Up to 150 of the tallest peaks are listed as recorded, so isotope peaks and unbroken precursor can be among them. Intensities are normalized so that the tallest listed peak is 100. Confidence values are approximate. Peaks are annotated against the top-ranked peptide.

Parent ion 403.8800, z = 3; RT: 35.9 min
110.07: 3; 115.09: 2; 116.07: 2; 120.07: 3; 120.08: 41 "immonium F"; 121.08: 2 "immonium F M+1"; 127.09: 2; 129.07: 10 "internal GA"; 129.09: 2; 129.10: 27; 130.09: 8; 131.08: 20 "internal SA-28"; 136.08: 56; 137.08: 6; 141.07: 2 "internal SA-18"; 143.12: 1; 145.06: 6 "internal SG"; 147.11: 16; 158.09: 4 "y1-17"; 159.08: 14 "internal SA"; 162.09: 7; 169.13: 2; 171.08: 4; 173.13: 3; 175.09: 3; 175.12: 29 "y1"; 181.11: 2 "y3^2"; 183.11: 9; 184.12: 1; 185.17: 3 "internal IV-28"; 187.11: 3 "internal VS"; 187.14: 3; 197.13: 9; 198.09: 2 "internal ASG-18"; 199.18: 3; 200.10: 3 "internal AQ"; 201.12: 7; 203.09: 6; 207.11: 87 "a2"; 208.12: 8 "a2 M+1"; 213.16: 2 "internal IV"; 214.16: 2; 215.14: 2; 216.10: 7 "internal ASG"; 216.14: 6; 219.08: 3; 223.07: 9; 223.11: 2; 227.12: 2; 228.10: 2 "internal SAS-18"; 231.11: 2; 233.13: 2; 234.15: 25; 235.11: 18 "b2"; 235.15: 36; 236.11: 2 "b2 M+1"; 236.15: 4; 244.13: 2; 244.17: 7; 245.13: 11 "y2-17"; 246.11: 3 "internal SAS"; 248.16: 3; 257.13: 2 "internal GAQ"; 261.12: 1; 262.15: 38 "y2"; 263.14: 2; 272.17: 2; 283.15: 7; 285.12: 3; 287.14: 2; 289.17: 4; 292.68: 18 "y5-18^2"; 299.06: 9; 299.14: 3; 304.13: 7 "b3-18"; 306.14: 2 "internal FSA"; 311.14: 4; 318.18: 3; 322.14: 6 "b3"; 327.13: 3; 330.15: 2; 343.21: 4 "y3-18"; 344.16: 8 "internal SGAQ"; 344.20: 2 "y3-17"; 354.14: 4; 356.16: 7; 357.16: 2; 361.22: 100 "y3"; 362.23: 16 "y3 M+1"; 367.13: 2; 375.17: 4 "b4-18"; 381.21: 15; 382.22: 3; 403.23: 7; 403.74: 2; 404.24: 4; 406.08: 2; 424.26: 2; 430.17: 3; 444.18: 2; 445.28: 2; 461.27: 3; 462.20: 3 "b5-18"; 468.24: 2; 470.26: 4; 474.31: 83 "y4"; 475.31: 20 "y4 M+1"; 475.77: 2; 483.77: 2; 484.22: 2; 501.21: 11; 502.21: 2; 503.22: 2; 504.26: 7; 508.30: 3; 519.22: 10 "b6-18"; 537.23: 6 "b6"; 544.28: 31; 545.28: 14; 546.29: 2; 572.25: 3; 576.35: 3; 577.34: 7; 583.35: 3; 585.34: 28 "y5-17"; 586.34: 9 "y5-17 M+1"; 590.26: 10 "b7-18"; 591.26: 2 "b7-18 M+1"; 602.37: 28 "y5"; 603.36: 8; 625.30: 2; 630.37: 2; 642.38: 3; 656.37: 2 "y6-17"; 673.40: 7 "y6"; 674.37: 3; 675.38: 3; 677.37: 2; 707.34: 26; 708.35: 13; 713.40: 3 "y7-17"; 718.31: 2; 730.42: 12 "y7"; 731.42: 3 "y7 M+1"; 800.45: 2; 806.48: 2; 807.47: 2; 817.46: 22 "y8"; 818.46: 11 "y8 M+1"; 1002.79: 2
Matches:
1. SFSASGAQIVSR (99%)
Mods: none
Elemental formula: C51H84N16O18
Theoretical neutral mass: 1208.6149 Da
Precursor mass error: +2.7 ppm
Matched intensity: 57%
Bonds covered: 10 of 11
Stretches of unproven order: S1-F2

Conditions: Sample organism: Homo sapiens. The digesting enzyme was trypsin. Precursor fragmentation: HCD.